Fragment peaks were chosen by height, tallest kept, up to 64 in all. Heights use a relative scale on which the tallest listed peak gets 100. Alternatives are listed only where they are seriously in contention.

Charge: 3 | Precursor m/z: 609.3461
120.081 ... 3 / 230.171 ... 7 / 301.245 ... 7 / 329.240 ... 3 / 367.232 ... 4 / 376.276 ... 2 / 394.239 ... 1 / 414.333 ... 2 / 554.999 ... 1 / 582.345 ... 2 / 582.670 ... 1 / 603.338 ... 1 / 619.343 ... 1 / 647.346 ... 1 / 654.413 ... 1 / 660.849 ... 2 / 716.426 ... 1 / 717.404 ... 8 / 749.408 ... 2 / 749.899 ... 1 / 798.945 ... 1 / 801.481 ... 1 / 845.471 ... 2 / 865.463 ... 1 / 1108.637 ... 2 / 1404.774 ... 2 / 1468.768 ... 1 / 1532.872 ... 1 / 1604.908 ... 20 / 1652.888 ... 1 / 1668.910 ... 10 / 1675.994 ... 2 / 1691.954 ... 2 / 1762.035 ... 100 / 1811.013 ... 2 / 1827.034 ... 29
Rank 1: [+229.1629]-VLM[+15.9949]EFVENSRK[+229.1629]
Probability correct: 0.90
Mods: a TMT 6/10/11-plex tag on the N-terminus, oxidation on M3 and a TMT 6/10/11-plex tag on K11 | Molecular formula: C75[13C]8H138N18[15N]2O23S | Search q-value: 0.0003 | Protein's organism: Mus musculus
Marked peaks:
imm(F) 120.081
whole tag 230.171
a1 301.245
b1 329.240
y4^2+ 367.232
y1 376.276
a2 414.333
parent-H2O^3+ 603.338
y8^2+ 619.343
y4-NH3 716.426
y10-CH4SO^2+ 717.404
y10^2+ 749.408
y5-NH3 845.471
b5 865.463
y7 1108.637

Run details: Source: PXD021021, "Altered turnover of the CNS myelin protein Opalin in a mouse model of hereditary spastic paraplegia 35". The origin of the sample is Mus musculus. Myelin purified from brain by sucrose gradient; acetone precipitation, DTT reduction, acrylamide alkylation, trypsin digestion, TMTsixplex labelling, OFFGEL fractionation (12 fractions), StageTip desalting; Easy-nLC C18 60 min gradient, Orbitrap Velos HCD top10. Experimental condition: material: brain myelin; mixed conditions: wild type and FA2H knockout at 6, 13 and 17 months. Digestion of the proteins employed trypsin. Which instrument? LTQ Orbitrap Velos. Where isotope peaks gave a fragment's charge, it was converted to its singly charged m/z.